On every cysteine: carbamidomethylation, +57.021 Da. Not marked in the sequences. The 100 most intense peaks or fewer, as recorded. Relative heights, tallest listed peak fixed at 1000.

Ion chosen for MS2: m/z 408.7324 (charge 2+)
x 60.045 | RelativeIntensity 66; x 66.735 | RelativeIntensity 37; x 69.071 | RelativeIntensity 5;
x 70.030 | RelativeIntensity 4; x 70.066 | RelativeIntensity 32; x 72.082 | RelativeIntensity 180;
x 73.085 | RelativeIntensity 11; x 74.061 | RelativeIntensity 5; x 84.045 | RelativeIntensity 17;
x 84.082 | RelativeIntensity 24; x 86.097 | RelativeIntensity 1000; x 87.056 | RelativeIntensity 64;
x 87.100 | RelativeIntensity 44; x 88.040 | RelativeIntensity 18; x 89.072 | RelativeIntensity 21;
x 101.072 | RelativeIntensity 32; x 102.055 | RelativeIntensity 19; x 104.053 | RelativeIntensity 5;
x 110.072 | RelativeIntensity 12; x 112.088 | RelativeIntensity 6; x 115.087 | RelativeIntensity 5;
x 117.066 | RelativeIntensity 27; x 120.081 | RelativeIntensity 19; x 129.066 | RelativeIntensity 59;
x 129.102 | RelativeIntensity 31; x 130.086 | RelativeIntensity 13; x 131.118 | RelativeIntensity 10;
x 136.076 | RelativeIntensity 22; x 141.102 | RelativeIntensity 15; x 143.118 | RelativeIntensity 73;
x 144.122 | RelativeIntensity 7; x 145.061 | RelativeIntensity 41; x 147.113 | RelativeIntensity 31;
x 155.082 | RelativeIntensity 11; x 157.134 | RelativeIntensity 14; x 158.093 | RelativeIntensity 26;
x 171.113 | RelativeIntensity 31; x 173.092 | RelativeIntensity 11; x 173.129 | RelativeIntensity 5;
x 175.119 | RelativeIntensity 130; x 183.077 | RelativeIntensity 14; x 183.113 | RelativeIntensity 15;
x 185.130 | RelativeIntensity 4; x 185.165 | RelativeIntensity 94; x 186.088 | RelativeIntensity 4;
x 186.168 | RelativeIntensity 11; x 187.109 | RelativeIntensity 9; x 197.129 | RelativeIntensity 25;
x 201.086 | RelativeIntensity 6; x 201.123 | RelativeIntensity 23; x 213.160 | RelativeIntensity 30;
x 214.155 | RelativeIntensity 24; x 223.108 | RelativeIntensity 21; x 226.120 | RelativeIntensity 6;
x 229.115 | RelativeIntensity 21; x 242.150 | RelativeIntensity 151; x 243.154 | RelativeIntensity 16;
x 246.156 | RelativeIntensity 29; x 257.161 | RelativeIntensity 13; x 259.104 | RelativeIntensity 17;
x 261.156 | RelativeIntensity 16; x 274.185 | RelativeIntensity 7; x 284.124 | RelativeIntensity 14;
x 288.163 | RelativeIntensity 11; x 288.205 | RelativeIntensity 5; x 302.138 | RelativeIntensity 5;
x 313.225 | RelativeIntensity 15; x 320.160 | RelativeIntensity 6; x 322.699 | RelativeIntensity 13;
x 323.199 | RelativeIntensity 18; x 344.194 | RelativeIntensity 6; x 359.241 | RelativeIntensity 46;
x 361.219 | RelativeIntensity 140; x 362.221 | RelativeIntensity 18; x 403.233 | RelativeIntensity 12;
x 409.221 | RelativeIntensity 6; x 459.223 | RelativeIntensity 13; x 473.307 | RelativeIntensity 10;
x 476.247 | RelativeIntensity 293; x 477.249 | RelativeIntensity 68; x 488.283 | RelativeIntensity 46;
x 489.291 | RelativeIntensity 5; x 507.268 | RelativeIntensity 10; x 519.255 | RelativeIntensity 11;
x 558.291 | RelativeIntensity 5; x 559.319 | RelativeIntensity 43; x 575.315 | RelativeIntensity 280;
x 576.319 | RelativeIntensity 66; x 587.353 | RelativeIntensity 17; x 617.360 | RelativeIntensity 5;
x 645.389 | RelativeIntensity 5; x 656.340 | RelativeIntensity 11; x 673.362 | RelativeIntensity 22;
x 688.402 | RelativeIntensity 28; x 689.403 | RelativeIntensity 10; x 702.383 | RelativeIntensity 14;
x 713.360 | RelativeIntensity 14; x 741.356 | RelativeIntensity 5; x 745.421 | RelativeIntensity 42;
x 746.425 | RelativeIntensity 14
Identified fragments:
ion	m/z
y1 +R	175.119
y2 +V	274.185
y3 +S	361.219
y4 +D	476.247
y5 +V	575.315
y5 2+	288.163
y6 +L	688.402
y7 +G	745.421
b2 +AG	129.066
b3 +L	242.150
y1-NH3	158.093
y2-NH3	257.161
y3-NH3	344.194
y4-NH3	459.223
y5-NH3	558.291
a2	101.072
a3	214.155
internal GL-CO	143.118
internal GL	171.113
internal LV-CO	185.165
internal SV	187.109
internal LV	213.160
internal VDS-H2O	284.124
internal VDS	302.138
imm. S	60.045
imm. V	72.082
imm. L/I	86.097
imm. D	88.040
imm. R-NH3	112.088
imm. V M+1	73.085
imm. L/I M+1	87.100
internal GL-CO M+1	144.122
internal LV-CO M+1	186.168
b3 M+1	243.154
y3 M+1	362.221
y4 M+1	477.249
y5 M+1	576.319
y6 M+1	689.403
y7 M+1	746.425
Top candidate: AGLVDSVR, probability 99%
PTMs: none
Monoisotopic mass: 815.4501 Da
Mass error: +0.2 ppm
Intensity explained: 75%
Organism: Paracoccus denitrificans
Precursor neutral mass: 815.450 Da
Residues whose order the peaks leave open: none

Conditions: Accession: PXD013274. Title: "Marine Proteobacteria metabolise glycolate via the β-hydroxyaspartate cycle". The sample under study is from Paracoccus denitrificans PD1222. Sample details: strain: PD1222; material: cells; time: mid-exponential phase; extract: SDS lysate, tryptic peptides (SP3). The protease used was trypsin. The data come from Q Exactive.